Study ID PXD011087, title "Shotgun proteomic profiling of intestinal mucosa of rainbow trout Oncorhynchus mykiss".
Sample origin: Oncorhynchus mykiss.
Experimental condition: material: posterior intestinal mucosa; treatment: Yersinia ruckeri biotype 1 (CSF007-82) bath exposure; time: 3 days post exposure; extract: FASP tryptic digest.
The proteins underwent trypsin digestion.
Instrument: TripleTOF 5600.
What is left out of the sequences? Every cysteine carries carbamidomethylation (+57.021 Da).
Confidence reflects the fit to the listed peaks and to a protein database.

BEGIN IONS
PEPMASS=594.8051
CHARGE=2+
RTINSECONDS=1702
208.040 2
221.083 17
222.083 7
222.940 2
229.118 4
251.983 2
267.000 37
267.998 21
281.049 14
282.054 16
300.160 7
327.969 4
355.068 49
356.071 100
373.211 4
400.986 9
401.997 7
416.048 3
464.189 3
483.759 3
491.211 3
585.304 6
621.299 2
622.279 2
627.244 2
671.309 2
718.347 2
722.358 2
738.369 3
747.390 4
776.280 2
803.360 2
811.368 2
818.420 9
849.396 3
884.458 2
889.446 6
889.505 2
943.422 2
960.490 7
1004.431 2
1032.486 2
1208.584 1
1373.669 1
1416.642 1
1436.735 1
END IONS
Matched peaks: y3 373.21; y6 747.39; y7 818.42; y8 889.45; y9 960.49; b2 229.12; b3 300.16
First choice: DIAAASMRPEK
Match confidence: 90%
Modified residues: none; Elemental formula: C49H85N15O17S; Calculated monoisotopic mass: 1187.5969 Da; Mass error: -1.0 ppm; Intensity explained: 11%; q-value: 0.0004; Neutral mass: 1187.596 Da; Residues the ladder does not order: D1-I2, S6-R8, P9-K11